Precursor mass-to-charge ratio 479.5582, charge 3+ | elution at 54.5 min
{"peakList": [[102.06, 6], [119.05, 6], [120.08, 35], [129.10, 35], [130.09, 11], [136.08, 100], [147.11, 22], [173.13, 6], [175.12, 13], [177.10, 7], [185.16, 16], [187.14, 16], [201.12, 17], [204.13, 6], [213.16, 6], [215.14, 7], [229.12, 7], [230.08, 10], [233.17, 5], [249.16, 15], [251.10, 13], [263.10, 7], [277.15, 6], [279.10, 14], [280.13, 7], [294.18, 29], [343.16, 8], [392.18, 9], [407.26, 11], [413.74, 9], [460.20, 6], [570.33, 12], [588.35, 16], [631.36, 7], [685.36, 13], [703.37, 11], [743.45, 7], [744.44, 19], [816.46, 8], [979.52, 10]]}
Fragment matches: 147.11 y1; 294.18 y2; 407.26 y3; 204.13 y3^2; 570.33 y4; 685.36 y5; 460.20 b4; 129.10 y1-H2O; 130.09 y1-NH3; 277.15 y2-NH3; 251.10 int. YD-CO; 279.10 int. YD; 392.18 int. DYL; 102.06 E immonium; 120.08 F immonium; 136.08 Y immonium
Best hit: TKDDEYDYLFK, probability 0.99
Modified residues: none
Calculated monoisotopic mass: 1435.6507 Da
Mass error: +1.4 ppm
Cleavages seen: 6 of 10
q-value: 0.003
Protein: Ras-related protein Rab-11A (DPMN_038394, A0A9D4MGM6)
Protein's organism: Dreissena polymorpha
Cleavage: one end was not made by the enzyme
Order taken from the database: T1-D4, E5-Y6

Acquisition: Origin (species): Dreissena polymorpha. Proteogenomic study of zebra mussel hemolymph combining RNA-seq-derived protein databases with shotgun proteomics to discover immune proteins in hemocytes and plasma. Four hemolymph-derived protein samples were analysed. Digest: trypsin. The instrument in this experiment was Q Exactive.